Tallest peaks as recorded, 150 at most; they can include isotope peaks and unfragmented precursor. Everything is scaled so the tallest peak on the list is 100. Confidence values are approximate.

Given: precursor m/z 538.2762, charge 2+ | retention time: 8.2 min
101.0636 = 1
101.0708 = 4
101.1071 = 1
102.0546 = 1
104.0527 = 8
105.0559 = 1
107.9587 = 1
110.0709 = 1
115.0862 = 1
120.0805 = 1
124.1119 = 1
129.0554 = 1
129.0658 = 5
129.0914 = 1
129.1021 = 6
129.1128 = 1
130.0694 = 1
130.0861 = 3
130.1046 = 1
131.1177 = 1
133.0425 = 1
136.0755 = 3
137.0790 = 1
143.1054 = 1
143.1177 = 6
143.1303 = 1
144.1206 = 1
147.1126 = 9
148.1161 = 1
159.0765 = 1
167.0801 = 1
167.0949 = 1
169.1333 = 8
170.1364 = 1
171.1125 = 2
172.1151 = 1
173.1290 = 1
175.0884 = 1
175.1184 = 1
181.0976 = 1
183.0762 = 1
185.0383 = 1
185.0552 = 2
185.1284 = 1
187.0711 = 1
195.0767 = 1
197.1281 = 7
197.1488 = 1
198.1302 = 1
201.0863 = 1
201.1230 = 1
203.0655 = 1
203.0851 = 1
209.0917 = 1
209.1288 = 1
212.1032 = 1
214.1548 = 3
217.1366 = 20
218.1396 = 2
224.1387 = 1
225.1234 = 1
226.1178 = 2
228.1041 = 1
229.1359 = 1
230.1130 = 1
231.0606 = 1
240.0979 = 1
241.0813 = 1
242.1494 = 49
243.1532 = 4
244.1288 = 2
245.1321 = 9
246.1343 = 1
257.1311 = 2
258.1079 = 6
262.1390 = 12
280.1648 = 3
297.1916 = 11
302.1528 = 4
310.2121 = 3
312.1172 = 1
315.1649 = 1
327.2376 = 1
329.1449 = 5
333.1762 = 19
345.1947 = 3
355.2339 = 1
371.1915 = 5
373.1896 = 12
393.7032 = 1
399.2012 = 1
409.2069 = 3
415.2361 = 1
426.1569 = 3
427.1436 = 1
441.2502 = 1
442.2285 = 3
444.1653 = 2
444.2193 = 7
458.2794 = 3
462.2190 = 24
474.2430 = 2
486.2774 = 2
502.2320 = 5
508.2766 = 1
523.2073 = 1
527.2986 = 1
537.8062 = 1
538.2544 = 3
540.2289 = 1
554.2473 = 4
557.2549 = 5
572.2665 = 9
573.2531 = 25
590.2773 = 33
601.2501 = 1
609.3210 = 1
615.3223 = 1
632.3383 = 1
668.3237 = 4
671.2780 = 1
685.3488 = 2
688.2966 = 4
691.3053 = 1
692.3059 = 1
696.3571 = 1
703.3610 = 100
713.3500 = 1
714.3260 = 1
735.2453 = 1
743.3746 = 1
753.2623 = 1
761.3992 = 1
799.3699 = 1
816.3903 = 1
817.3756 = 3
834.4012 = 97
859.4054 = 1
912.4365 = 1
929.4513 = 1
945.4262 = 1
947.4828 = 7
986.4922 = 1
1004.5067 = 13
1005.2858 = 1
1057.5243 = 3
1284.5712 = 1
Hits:
1) AGLMLQEADK (confident)
Modified residues: none | Chemical formula: C45H78N12O16S | Calculated monoisotopic mass: 1074.5379 Da | Mass error: -0.1 ppm | Backbone bonds with an ion: 9 of 9 | Residues the ladder does not order: none
Labelled peaks:
  101.0708 a2
  101.1071 Imm-K
  102.0546 Imm-E
  104.0527 Imm-M
  105.0559 Imm-M iso1
  129.0658 b2
  129.1021 y1-H2O
  130.0861 y1-NH3
  143.1177 int(GL-CO)
  144.1206 int(GL-CO) iso1
  147.1126 y1
  148.1161 y1 iso1
  159.0765 int(AD-CO)
  171.1125 int(GL)
  183.0762 int(EA-H2O)
  187.0711 int(AD)
  201.0863 int(EA)
  214.1548 a3
  217.1366 int(LM-CO)
  218.1396 int(LM-CO) iso1
  224.1387 b3-H2O
  230.1130 int(QE-CO)
  240.0979 int(QE-H2O)
  242.1494 b3
  243.1532 b3 iso1
  244.1288 y2-H2O
  245.1321 int(LM)
  246.1343 int(LM) iso1
  258.1079 int(QE)
  262.1390 y2
  302.1528 int(GLM)
  315.1649 y3-H2O
  329.1449 int(QEA)
  333.1762 y3
  345.1947 a4
  371.1915 int(LQE)
  373.1896 b4
  415.2361 int(GLML)
  442.2285 int(LQEA)
  458.2794 a5
  462.2190 y4
  474.2430 y8++
  486.2774 b5
  502.2320 int(MLQE)
  572.2665 y5-H2O
  573.2531 y5-NH3
  590.2773 y5
  685.3488 y6-H2O
  703.3610 y6
  743.3746 b7
  816.3903 y7-H2O
  817.3756 y7-NH3
  834.4012 y7
  947.4828 y8
  986.4922 y9-H2O
  1004.5067 y9

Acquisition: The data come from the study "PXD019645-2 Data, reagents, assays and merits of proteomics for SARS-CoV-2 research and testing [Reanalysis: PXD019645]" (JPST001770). Peptides were generated by digestion with trypsin. The peptides were measured on Orbitrap Fusion Lumos.